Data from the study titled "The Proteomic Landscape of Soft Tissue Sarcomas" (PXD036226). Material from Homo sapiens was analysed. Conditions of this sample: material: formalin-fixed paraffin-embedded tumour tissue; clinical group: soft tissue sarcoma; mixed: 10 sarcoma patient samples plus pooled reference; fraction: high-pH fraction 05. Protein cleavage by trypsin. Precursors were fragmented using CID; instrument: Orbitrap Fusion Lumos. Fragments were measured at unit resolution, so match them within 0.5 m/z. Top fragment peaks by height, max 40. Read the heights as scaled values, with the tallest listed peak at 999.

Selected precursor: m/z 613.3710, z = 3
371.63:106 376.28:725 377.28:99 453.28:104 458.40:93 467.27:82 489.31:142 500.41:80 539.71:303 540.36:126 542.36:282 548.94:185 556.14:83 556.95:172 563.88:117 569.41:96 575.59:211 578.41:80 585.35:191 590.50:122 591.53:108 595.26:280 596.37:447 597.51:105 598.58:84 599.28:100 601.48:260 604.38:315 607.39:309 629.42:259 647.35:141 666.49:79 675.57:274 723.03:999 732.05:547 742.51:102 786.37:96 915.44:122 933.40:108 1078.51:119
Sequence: [TMT6plex]-WTDGLLYLGTIK[TMT6plex] (almost certain)
Formula: C82[13C]8H142N16[15N]2O22; Theoretical neutral mass: 1837.0755 Da; Mass error: +8.5 ppm; Cleavages seen: 7 of 11; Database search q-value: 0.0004; Species: Homo sapiens; Observed mass: 1837.091 Da; Stretches of unproven order: W1-G4
Identified fragments:
y1 +K[TMT6plex] 376.28
y2 +I 489.31
y3 +T 590.50
y4 +G 647.35
y8++ 575.59
b6 915.44
b6++ 458.40
b7 +Y 1078.51
b7++ 539.71
b8++ +L 596.37
b10++ +GT 675.57
b11++ +I 732.05
y6-H2O++ 453.28
b10-H2O++ 666.49
b11-H2O++ 723.03
y9++ or a3 604.38
parent-H2O+++ 607.39
y1 isotope 377.28